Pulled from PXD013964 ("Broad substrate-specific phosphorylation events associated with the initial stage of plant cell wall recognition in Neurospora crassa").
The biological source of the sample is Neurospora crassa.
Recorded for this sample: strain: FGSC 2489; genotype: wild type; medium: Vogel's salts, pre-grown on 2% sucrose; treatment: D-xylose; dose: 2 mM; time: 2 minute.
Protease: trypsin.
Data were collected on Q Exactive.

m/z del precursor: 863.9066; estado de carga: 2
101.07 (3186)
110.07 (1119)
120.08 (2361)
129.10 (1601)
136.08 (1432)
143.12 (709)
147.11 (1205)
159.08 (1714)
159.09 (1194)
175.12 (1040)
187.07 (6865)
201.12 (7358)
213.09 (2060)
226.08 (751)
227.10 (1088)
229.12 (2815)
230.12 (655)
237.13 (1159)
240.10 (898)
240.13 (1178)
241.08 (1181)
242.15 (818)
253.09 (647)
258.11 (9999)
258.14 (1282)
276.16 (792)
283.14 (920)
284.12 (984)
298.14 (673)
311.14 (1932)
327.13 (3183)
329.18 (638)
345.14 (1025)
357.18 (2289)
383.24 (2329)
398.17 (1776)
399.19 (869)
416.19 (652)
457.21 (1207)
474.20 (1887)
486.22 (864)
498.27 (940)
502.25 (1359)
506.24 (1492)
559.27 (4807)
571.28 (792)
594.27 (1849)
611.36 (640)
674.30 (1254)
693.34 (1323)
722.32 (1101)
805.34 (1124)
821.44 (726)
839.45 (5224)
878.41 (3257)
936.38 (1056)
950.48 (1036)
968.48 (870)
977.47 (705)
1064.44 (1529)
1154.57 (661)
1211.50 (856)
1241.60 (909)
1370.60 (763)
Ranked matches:
1. DLQESWEPMLDHVK, 0.99
Modified residues: none
Elemental formula: C76H115N19O25S
Calculated mass: 1725.8032 Da
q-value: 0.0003
Taxon: Neurospora crassa
Residues whose order the peaks leave open: D1-L2, P8-L10, H12-V13
Labelled peaks:
101.07 (3186) = immonium Q
110.07 (1119) = immonium H
120.08 (2361) = unassigned
129.10 (1601) = y1-H2O
136.08 (1432) = unassigned
143.12 (709) = unassigned
147.11 (1205) = y1
159.08 (1714) = unassigned
159.09 (1194) = immonium W
175.12 (1040) = unassigned
187.07 (6865) = unassigned
201.12 (7358) = a2
213.09 (2060) = unassigned
226.08 (751) = unassigned
227.10 (1088) = unassigned
229.12 (2815) = b2
230.12 (655) = unassigned
237.13 (1159) = unassigned
240.10 (898) = unassigned
240.13 (1178) = unassigned
241.08 (1181) = unassigned
242.15 (818) = unassigned
253.09 (647) = unassigned
258.11 (9999) = unassigned
258.14 (1282) = unassigned
276.16 (792) = unassigned
283.14 (920) = unassigned
284.12 (984) = unassigned
298.14 (673) = unassigned
311.14 (1932) = unassigned
327.13 (3183) = int(QES-H2O)
329.18 (638) = a3
345.14 (1025) = int(QES)
357.18 (2289) = b3
383.24 (2329) = y3
398.17 (1776) = unassigned
399.19 (869) = unassigned
416.19 (652) = unassigned
457.21 (1207) = int(PMLD)
474.20 (1887) = unassigned
486.22 (864) = b4
498.27 (940) = y4
502.25 (1359) = unassigned
506.24 (1492) = unassigned
559.27 (4807) = unassigned
571.28 (792) = unassigned
594.27 (1849) = int(PMLDH)
611.36 (640) = unassigned
674.30 (1254) = unassigned
693.34 (1323) = int(PMLDHV)
722.32 (1101) = unassigned
805.34 (1124) = unassigned
821.44 (726) = y7-H2O
839.45 (5224) = y7
878.41 (3257) = unassigned
936.38 (1056) = unassigned
950.48 (1036) = y8-H2O
968.48 (870) = y8
977.47 (705) = unassigned
1064.44 (1529) = unassigned
1154.57 (661) = y9
1211.50 (856) = unassigned
1241.60 (909) = y10
1370.60 (763) = unassigned